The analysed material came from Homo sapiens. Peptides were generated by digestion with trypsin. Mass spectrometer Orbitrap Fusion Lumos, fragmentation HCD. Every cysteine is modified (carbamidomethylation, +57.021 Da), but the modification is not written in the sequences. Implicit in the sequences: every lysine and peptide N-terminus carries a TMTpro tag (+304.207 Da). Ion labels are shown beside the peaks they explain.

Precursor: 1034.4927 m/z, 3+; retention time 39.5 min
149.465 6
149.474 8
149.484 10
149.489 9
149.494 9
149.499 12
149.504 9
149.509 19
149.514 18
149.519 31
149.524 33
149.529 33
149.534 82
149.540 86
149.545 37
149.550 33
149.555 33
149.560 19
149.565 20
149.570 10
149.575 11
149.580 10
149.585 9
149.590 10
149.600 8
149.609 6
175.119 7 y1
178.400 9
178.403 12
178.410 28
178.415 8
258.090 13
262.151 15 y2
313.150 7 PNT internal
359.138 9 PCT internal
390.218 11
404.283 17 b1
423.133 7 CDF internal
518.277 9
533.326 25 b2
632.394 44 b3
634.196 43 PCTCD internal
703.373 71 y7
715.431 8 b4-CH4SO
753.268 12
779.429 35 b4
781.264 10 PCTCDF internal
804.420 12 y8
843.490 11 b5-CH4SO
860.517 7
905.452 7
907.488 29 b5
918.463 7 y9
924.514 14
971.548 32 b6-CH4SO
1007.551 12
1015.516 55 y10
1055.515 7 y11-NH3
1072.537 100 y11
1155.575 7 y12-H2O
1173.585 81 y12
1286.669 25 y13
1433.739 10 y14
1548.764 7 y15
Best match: VEVM(ox)QQPCTCDFLTGPNTPSSAVSR
Est. probability: 99%
PTMs: oxidation on M4
Chemical formula: C123[13C]7H210N34[15N]2O45S3
Calculated mass: 3100.4588 Da
Precursor error: -0.8 ppm
Intensity explained: 49%
Bond coverage: 16 of 24
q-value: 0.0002
Source protein: Voltage-gated inwardly rectifying potassium channel KCNH6 (KCNH6, Q9H252)
Protein positions: 57-81
Protein's organism: Homo sapiens